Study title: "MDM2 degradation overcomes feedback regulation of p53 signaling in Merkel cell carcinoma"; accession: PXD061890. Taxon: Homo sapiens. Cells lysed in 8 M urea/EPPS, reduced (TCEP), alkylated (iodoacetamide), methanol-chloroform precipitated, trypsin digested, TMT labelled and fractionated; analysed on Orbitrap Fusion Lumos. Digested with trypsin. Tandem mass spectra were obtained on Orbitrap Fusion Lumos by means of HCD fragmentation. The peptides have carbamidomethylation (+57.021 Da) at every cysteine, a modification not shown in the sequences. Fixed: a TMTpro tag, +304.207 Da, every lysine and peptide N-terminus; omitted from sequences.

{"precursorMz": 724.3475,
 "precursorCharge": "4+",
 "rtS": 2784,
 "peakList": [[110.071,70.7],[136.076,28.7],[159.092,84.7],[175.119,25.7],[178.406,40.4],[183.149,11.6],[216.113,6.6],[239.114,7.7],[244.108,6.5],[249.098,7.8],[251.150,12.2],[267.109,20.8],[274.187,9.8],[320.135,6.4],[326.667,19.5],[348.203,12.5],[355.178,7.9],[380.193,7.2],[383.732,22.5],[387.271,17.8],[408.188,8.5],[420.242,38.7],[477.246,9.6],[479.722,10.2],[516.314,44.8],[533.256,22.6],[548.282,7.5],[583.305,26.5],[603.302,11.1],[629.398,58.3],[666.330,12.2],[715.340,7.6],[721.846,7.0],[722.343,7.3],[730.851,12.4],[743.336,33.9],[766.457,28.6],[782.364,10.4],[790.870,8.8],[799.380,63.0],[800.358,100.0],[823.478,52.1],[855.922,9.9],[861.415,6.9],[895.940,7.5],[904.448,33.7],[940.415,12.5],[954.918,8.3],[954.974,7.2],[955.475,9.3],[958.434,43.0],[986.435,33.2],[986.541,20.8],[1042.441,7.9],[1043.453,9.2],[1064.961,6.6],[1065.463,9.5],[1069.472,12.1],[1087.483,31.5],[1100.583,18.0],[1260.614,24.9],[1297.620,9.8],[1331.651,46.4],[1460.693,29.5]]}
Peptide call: DYCGWTPLHEACNYGHLEIVR - 99%
Modified residues: only the fixed ones | Monoisotopic mass: 2893.3601 Da | Intensity explained: 87% | Protein match: Tonsoku-like protein (TONSL, Q96HA7) | Position in protein: 559-579 | Stretches of unproven order: none
Explained peaks: y1 175.12; y2 274.19; y3 387.27; y4 516.31; y5 629.40; y6 766.46; y6(2+) 383.73; y7 823.48; y8 986.54; y9 1100.58; y10 1260.61; y11 1331.65; y11(2+) 666.33; y12 1460.69; y12(2+) 730.85; y13(2+) 799.38; y13(3+) 533.26; y14(2+) 855.92; y15(2+) 904.45; y15(3+) 603.30; y16(2+) 954.97; b1 420.24; b2 583.31; b3 743.34; b4 800.36; b5 986.44; b6 1087.48; b8 1297.62; b10(2+) 782.36; b13(2+) 954.92; b15(2+) 1064.96; y12-18(2+) 721.85; y12-17(2+) 722.34; y13-17(2+) 790.87; y15-17(2+) 895.94; b6-18 1069.47; a3 715.34; GW-28 internal 216.11; HE-28 internal 239.11; GW internal 244.11; HE-18 internal 249.10; LH internal 251.15; HE internal 267.11; PLH internal 348.20; LHE internal 380.19; PLHE internal 477.25; PLHEA internal 548.28; H immonium 110.07; Y immonium 136.08; W immonium 159.09; y16(2+)+i 955.48; b15(2+)+i 1065.46